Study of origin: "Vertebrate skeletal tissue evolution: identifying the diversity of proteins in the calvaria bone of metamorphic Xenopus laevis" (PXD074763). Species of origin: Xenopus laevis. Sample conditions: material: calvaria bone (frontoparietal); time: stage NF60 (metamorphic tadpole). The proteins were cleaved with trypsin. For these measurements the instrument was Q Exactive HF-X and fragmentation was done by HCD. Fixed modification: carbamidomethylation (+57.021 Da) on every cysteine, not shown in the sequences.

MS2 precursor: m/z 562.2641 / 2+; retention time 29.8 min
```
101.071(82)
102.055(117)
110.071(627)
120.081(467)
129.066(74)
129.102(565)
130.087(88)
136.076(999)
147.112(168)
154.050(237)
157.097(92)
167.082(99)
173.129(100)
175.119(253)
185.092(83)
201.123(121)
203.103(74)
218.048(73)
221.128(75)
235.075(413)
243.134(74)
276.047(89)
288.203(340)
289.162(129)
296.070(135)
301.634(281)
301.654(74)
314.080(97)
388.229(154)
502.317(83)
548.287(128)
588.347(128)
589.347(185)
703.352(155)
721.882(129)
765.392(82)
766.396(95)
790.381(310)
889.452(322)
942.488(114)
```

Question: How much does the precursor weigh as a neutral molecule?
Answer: The calculation (m/z − 1.00728) × 2 returns 1122.514 Da.

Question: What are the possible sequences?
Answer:
1. SM(+15.99)VSGWGDLR (confidence 99%)

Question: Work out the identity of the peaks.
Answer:
ion	m/z
y1	175.119
y2	288.203
y6	703.352
y7	790.381
y8	889.452
b2	235.075